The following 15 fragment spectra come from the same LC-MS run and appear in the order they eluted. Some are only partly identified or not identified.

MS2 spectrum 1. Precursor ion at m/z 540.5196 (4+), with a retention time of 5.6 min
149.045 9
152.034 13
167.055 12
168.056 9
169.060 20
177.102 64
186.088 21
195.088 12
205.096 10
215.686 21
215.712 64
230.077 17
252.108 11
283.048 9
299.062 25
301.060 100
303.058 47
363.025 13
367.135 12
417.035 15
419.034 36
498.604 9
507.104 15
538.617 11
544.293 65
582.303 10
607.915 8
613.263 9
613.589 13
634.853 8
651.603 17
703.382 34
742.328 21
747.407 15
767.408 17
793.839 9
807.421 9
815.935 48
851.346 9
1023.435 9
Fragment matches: 703.38 (y11^2); 767.41 (y12^2 +Q); 815.94 (y13^2 +P); 544.29 (y13^3); 582.30 (y14^3 +N); 186.09 (b2 +GQ); 807.42 (y13-NH3^2); 169.06 (b2-NH3)
Top candidate: GQNDNPQNNQNKRKPNRH
Conf.: high, 90%
Mass error: +0.2 ppm
Bond coverage: 5 of 17
Neutral mass: 2158.049 Da

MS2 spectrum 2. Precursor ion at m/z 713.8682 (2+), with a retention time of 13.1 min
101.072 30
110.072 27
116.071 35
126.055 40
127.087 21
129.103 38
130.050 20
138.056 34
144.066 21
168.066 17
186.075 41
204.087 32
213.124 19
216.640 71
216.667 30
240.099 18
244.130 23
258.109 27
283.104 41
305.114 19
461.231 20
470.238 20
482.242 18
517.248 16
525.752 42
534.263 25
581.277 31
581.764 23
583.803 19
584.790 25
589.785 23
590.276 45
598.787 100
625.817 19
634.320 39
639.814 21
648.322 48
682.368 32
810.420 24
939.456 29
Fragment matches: 682.37 (b6); 810.42 (b7 +Q); 939.46 (b8 +E); 470.24 (b8^2); 534.26 (b9^2 +Q); 598.79 (b10^2 +E); 648.32 (b11^2 +V); 461.23 (b8-H2O^2); 525.75 (b9-NH3^2); 589.79 (b10-H2O^2); 590.28 (b10-NH3^2); 639.81 (b11-NH3^2); 101.07 (Q immonium)
Top candidate: APRNKDQEQEVL
Conf.: very high, 99%
Mass error: +0.4 ppm
Bond coverage: 6 of 11
Neutral mass: 1425.722 Da

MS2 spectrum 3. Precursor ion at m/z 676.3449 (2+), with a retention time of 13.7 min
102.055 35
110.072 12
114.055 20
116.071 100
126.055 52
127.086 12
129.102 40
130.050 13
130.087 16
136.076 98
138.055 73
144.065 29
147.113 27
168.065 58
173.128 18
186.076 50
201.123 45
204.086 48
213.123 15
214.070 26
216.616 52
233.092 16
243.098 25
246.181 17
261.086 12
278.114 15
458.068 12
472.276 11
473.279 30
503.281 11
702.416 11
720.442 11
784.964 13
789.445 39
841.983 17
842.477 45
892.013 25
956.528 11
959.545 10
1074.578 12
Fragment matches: 147.11 (y1 +K); 246.18 (y2 +V); 503.28 (y4 +QE); 702.42 (y6 +AK); 789.45 (y7 +S); 959.55 (y9 +GL); 1074.58 (y10 +D); 278.11 (b2 +YN); 129.10 (y1-H2O); 130.09 (y1-NH3); 261.09 (b2-NH3); 102.06 (E immonium); 136.08 (Y immonium)
Top candidate: YNDGLSAKQEVK
Conf.: very high, 99%
Mass error: -2.0 ppm
Bond coverage: 7 of 11
Neutral mass: 1350.675 Da

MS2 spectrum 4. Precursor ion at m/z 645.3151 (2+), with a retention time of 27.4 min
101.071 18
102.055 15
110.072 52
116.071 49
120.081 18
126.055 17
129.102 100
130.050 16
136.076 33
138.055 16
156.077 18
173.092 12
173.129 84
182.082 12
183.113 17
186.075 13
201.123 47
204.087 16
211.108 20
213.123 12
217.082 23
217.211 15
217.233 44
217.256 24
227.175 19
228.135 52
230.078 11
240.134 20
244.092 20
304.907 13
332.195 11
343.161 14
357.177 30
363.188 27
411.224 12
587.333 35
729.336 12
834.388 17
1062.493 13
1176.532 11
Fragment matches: 363.19 (y3 +KES); 834.39 (y7); 1062.49 (y9 +EV); 1176.53 (y10 +N); 228.14 (b2 +IN); 357.18 (b3 +E); 217.08 (y2-H2O); 211.11 (b2-NH3); 102.06 (E immonium)
Top candidate: INEVDNLEKES
Conf.: very high, 99%
Mass error: +0.8 ppm
Bond coverage: 5 of 10
Neutral mass: 1288.616 Da

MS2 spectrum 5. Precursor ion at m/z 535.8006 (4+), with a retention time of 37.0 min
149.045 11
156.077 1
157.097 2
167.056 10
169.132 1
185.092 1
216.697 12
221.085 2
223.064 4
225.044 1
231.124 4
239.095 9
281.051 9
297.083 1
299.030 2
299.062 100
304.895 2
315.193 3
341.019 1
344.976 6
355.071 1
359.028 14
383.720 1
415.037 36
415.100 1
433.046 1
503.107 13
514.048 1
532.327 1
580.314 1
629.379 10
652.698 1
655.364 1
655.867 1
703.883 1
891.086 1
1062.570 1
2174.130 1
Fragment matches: 532.33 (y4); 629.38 (y5 +P); 315.19 (y5^2); 383.72 (y6^2 +H); 652.70 (y15^3); 185.09 (b2 +SP); 157.10 (a2)
Top candidate: SPVKRTYLWDKHPIRPF
Conf.: high, 90%
Mass error: -0.4 ppm
Bond coverage: 4 of 16
Neutral mass: 2139.173 Da

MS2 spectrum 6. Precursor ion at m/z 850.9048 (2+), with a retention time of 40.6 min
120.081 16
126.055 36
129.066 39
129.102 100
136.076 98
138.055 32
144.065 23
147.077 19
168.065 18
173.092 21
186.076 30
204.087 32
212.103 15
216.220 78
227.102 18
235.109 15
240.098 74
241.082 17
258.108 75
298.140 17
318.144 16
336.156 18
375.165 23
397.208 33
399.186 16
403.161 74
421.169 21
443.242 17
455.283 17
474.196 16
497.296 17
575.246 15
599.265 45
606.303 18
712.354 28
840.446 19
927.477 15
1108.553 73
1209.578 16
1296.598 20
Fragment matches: 397.21 (y3 +KSY); 1108.55 (y10); 258.11 (b2 +EQ); 421.17 (b3 +Y); 240.10 (b2-H2O); 241.08 (b2-NH3); 403.16 (b3-H2O); 474.20 (b4-H2O); 575.25 (b5-H2O); 298.14 (int(PEA)); 318.14 (int(YAT-H2O)); 336.16 (int(YAT)); 399.19 (int(ATPE)); 599.27 (int(PEATAE)); 136.08 (Y immonium)
Top candidate: EQYATPEATAEIKSY
Conf.: high, 90%
Mass error: +0.6 ppm
Bond coverage: 4 of 14
Neutral mass: 1699.795 Da

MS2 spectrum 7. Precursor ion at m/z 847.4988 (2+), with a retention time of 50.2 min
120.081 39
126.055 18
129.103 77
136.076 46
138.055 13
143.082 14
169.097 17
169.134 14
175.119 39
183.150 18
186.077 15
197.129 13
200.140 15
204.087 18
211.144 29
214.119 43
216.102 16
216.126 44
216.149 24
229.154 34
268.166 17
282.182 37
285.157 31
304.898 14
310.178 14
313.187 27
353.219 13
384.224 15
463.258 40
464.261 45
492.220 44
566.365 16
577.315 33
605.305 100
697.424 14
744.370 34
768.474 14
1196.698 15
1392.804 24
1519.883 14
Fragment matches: 175.12 (y1 +R); 768.47 (y8); 143.08 (b2 +AA); 214.12 (b3 +A); 285.16 (b4 +A); 1519.88 (b17); 1196.70 (y12-NH3); 1392.80 (y14-NH3); 268.17 (int(APV)); 282.18 (int(API)); 353.22 (int(AAPI)); 120.08 (F immonium)
Top candidate: AAAAPVFAARAAPIVAAR
Conf.: high, 90%
Mass error: +2.5 ppm
Bond coverage: 5 of 17
Neutral mass: 1692.983 Da

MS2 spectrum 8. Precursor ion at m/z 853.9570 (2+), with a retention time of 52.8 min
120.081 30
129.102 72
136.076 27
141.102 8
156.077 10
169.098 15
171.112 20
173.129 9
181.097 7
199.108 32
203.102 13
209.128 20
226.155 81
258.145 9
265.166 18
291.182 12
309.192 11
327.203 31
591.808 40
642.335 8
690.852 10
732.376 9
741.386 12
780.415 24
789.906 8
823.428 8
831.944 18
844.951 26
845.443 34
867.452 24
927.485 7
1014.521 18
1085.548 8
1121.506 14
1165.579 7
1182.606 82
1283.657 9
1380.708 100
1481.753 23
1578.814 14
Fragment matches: 780.42 (y6); 867.45 (y7 +S); 1014.52 (y8 +F); 1085.55 (y9 +A); 1182.61 (y10 +P); 591.81 (y10^2); 1283.66 (y11 +T); 642.34 (y11^2); 1380.71 (y12 +P); 690.85 (y12^2); 1481.75 (y13 +T); 741.39 (y13^2); 1578.81 (y14 +P); 789.91 (y14^2); 226.16 (b2 +KP); 327.20 (b3 +T); 927.49 (b9); 1165.58 (y10-NH3); 732.38 (y13-H2O^2); 209.13 (b2-NH3); 309.19 (b3-H2O); 823.43 (b8-NH3); 844.95 (precursor-H2O^2); 845.44 (precursor-NH3^2); 141.10 (int(PA-CO)); 169.10 (int(PA)); 171.11 (int(PT-CO)); 181.10 (int(PT-H2O)); 199.11 (int(PT)); 120.08 (F immonium)
Top candidate: KPTPTPAFSPFSQFR-(amid)
Conf.: very high, 99%
Mass error: +3.2 ppm
Bond coverage: 9 of 14
Neutral mass: 1705.899 Da

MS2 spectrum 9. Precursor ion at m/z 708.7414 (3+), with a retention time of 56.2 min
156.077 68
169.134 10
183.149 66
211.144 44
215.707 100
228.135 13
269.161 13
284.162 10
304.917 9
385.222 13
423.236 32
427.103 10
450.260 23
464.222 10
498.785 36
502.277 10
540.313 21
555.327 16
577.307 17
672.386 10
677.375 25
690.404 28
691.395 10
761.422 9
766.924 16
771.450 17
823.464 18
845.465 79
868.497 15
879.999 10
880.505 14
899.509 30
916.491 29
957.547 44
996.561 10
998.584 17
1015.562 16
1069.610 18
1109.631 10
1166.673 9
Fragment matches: 156.08 (y1 +H); 269.16 (y2 +L); 540.31 (y5 +GTL); 677.38 (y6 +H); 845.47 (y8 +PA); 423.24 (y8^2); 916.49 (y9 +A); 1015.56 (y10 +V); 957.55 (y19^2); 211.14 (b2 +LP); 385.22 (b8^2); 1109.63 (b11 +LVQ); 555.33 (b11^2); 823.46 (y16-NH3^2); 183.15 (a2); 228.14 (int(VQ)); 502.28 (int(PPGHI)); 577.31 (int(PAHGTL))
Top candidate: LPPPGHIGLVQVAPAHGTLLH
Conf.: high, 90%
Mass error: +0.9 ppm
Bond coverage: 9 of 20
Neutral mass: 2123.202 Da

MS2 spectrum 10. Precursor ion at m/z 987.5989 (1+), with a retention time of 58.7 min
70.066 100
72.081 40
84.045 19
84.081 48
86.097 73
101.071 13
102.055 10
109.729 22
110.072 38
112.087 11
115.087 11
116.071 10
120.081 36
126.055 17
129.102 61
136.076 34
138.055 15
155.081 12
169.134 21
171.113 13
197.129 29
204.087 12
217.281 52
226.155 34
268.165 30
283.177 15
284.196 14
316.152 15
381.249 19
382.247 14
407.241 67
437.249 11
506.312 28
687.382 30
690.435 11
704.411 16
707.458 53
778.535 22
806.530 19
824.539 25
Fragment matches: 437.25 (y3 +RVY); 704.41 (y6 +PVA); 171.11 (b2 +GL); 284.20 (b3 +L); 381.25 (b4 +P); 707.46 (b7 +VAR); 806.53 (b8 +V); 687.38 (y6-NH3); 690.44 (b7-NH3); 778.54 (a8); 268.17 (int(PVA)); 70.07 (P immonium); 72.08 (V immonium); 86.10 (L/I immonium); 112.09 (R-NH3 immonium); 136.08 (Y immonium)
Top candidate: GLLPVARVY
Conf.: very high, 99%
Mass error: +0.3 ppm
Bond coverage: 6 of 8
Neutral mass: 986.592 Da

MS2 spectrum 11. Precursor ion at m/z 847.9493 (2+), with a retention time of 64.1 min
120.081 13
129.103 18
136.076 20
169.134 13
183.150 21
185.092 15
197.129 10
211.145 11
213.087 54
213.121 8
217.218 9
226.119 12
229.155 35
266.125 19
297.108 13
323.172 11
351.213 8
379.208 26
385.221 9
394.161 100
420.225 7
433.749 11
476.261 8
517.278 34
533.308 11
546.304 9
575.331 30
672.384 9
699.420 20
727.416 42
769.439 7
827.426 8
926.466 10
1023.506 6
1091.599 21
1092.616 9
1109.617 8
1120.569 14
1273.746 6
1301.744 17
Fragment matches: 297.11 (y2 +DY); 394.16 (y3 +P); 926.47 (y8); 1023.51 (y9 +P); 1120.57 (y10 +P); 266.13 (b3 +GAH); 379.21 (b4 +L); 476.26 (b5 +P); 575.33 (b6 +V); 672.38 (b7 +P); 769.44 (b8 +P); 385.22 (b8^2); 433.75 (b9^2 +P); 1091.60 (b11 +PQ); 546.30 (b11^2); 1301.74 (b13 +PI); 351.21 (a4); 1273.75 (a13); 169.13 (int(PV-CO)); 183.15 (int(LP-CO)); 185.09 (int(PD-CO)); 197.13 (int(PV)); 211.15 (int(LP)); 213.09 (int(PD)); 226.12 (int(PQ)); 323.17 (int(PPQ)); 420.23 (int(PPPQ)); 517.28 (int(PPPPQ)); 533.31 (int(PPQPI)); 136.08 (Y immonium)
Top candidate: GAHLPVPPPPQPIPDY
Conf.: very high, 99%
Mass error: +0.7 ppm
Bond coverage: 10 of 15
Neutral mass: 1693.884 Da

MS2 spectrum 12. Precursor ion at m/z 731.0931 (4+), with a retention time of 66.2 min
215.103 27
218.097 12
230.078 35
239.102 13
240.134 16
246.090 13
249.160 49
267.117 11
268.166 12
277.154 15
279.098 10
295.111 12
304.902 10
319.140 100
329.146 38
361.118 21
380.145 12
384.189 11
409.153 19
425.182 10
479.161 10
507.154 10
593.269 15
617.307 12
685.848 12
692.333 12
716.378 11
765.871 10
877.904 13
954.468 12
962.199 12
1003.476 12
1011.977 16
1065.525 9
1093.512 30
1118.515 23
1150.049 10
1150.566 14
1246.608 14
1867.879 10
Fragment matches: 319.14 (y2 +HY); 617.31 (y5 +NAI); 716.38 (y6 +V); 1118.52 (y10); 1246.61 (y11 +K); 692.33 (y12^2 +H); 765.87 (y13^2 +F); 954.47 (y16^2 +TYI); 1011.98 (y17^2 +D); 1093.51 (y18^2 +Y); 1150.05 (y19^2 +I); 215.10 (b2 +VD); 329.15 (b3 +N); 1003.48 (y17-NH3^2); 218.10 (int(NM-CO)); 230.08 (int(DN)); 246.09 (int(NM)); 249.16 (int(YI-CO)); 267.12 (int(MY-CO)); 277.15 (int(YI)); 279.10 (int(YD)); 295.11 (int(MY)); 361.12 (int(DNM)); 380.15 (int(YDT)); 409.15 (int(NMY))
Top candidate: VDNMYIYDTYIFHKSEADVNAIHY
Conf.: very high, 99%
Mass error: +1.9 ppm
Bond coverage: 13 of 23
Neutral mass: 2920.343 Da

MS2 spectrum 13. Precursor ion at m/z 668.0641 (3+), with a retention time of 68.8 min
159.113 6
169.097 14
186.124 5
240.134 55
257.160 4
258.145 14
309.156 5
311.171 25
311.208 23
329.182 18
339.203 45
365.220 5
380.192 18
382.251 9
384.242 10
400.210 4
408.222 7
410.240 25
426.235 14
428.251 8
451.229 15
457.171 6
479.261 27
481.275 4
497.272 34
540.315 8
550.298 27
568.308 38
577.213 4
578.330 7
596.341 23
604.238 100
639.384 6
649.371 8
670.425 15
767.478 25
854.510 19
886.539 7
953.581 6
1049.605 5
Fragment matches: 670.43 (y6); 767.48 (y7 +P); 384.24 (y7^2); 854.51 (y8 +S); 953.58 (y9 +V); 886.54 (b8); 1049.61 (b9 +Y)
Top candidate: TKPILYGIYVSPPVRSVL
Conf.: high, 90%
Mass error: +2.1 ppm
Bond coverage: 5 of 17
Neutral mass: 2001.170 Da

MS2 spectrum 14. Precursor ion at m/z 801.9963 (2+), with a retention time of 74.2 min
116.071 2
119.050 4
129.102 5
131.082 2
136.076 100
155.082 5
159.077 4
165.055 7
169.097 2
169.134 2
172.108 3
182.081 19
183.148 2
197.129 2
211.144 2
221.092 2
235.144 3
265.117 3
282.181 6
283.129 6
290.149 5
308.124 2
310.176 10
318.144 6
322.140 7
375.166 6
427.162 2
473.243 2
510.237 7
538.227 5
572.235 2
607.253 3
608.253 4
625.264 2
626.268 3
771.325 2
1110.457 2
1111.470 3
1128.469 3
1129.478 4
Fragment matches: 116.07 (y1 +P); 197.13 (b2 +VP); 169.13 (a2)
Top candidate: VPSPLVATPLLAKLSP
Conf.: low, 60%
Neutral mass: 1601.978 Da

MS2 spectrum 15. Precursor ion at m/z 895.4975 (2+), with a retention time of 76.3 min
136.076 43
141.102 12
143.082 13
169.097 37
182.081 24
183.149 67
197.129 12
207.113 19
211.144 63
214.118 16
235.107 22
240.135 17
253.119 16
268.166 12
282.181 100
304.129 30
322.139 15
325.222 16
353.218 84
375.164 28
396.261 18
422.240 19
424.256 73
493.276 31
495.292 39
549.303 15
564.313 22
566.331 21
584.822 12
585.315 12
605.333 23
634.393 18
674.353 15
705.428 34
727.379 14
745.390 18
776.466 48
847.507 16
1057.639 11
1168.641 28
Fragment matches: 169.10 (b2 +AP); 240.14 (b3 +A); 268.17 (y3-H2O); 141.10 (a2)
Top candidate: APAVAPLSLGLDAWAAPAV
Conf.: low, 50%
Lower-ranked matches: AAAPAVTYAAAPAVAKIAY (very low, 10%)
Another sequence also explains some of the peaks.
Neutral mass: 1788.980 Da

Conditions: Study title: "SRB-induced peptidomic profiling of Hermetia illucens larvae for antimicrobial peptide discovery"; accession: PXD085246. The sample was taken from Hermetia illucens. Experimental condition: material: whole larvae; time: fifth-instar larvae, 24 h after challenge; treatment: untreated control; extract: 8 M urea lysate, ultrafiltration filtrate (peptides). No protease step here; the peptides were measured undigested. Measured on Q Exactive HF-X (HCD).